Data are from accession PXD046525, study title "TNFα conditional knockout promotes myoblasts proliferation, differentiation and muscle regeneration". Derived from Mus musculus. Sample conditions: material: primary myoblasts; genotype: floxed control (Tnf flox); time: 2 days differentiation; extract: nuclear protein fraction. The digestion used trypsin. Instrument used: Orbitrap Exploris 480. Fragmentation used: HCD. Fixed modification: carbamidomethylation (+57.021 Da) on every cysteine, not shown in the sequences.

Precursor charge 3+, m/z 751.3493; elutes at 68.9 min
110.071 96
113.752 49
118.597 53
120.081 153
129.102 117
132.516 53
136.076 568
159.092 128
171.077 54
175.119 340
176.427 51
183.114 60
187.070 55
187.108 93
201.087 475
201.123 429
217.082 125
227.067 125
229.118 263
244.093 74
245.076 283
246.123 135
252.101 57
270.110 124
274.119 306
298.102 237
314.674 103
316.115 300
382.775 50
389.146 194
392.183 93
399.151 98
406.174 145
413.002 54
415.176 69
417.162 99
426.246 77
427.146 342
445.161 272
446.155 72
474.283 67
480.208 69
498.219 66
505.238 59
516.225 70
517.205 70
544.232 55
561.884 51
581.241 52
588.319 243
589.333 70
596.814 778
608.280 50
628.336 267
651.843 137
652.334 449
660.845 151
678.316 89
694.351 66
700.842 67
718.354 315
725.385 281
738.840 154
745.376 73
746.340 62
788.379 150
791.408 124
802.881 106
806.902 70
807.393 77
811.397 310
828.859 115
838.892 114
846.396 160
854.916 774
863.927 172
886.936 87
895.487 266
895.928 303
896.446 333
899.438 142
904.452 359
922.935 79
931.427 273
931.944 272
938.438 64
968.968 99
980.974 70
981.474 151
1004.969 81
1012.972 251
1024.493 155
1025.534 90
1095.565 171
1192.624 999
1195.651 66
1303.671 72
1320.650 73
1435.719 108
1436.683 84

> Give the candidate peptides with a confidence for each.
* EN[+0.9840]AEVSWDQPAEGLHNWIR, 95%

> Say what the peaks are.
175.119: y1 | 474.283: y3 | 588.319: y4 | 725.385: y5 | 895.487: y7 | 1095.565: y9 | 1192.624: y10 | 596.814: y10 2+ | 660.845: y11 2+ | 1435.719: y12 | 718.354: y12 2+ | 811.397: y13 2+ | 854.916: y14 2+ | 904.452: y15 2+ | 968.968: y16 2+ | 245.076: b2 | 316.115: b3 | 445.161: b4 | 544.232: b5 | 1303.671: y11-NH3 | 651.843: y11-H2O 2+ | 652.334: y11-NH3 2+ | 802.881: y13-NH3 2+ | 846.396: y14-NH3 2+ | 895.928: y15-NH3 2+ | 227.067: b2-H2O | 298.102: b3-H2O | 427.146: b4-H2O | 217.082: a2 | 417.162: a4 | 187.070: internal-N[+0.9840]A | 187.108: internal-VS | 201.087: internal-AE | 201.123: internal-EV-CO | 229.118: internal-EV | 244.093: internal-DQ | 246.123: internal-SW-CO | 274.119: internal-SW | 389.146: internal-SWD | 517.205: internal-SWDQ | 110.071: Imm-H | 159.092: Imm-W